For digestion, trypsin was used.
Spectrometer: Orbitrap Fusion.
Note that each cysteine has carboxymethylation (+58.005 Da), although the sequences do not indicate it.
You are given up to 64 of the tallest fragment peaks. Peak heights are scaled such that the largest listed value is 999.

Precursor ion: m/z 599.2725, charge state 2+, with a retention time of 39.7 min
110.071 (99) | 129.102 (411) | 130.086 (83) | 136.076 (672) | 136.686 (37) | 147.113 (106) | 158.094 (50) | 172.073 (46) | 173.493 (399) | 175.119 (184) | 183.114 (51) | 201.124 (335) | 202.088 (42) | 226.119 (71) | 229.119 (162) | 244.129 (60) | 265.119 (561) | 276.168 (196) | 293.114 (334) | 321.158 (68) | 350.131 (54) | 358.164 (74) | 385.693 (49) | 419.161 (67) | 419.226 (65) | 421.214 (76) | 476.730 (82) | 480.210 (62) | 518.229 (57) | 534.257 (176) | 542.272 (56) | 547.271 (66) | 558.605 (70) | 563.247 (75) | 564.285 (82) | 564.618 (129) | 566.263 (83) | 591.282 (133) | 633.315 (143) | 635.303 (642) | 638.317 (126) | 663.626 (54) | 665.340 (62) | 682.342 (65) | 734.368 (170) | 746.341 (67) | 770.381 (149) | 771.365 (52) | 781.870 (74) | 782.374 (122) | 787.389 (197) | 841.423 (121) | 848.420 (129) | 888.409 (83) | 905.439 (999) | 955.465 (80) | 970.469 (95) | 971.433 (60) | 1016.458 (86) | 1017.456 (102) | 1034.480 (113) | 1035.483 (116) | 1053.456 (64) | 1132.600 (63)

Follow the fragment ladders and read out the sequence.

Precursor record: m/z 599.2725 | charge 2+ | neutral mass 1196.530 Da.

In the y series, reading runs from the C-terminus and begins at water plus a proton (19.018):
y1 175.119: +156.101 = R
y2 276.168: +101.049 = T
y4 534.257: +258.089 = possibly E + E
y5 635.303: +101.046 = T
y6 734.368: +99.065 = V
y7 848.420: +114.052 = N
y8 905.439: +57.019 = G
y9 1034.480: +129.041 = E
Mass difference, last y ion to MH+: 163.06 = Y

b fragments, read from the N-terminus, starting with one proton (1.007):
b2 293.114: +292.107 = possibly E + Y (order not shown)
b3 350.131: +57.017 = G
b5 563.247: +213.116 = possibly G + R, or N + V (order not shown)

These singly charged ions give only part of the sequence: YEGNVT[gap 258.089]TR.

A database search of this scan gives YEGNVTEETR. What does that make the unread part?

258.089 Da is EE, whose residues add up to 258.085.
Its calculated mass is 1196.531 Da, and the precursor gives 1196.530.

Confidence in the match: very strong, 99%
Peak annotations: 175.119 y1, 276.168 y2, 534.257 y4, 635.303 y5, 734.368 y6, 848.420 y7, 905.439 y8, 1034.480 y9, 293.114 b2, 350.131 b3, 563.247 b5, 158.094 y1-NH3, 888.409 y8-NH3, 1016.458 y9-H2O, 1017.456 y9-NH3, 265.119 a2, 172.073 int GN, 183.114 int VT-H2O, 201.124 int VT, 136.076 imm. Y, 1035.483 y9 isotope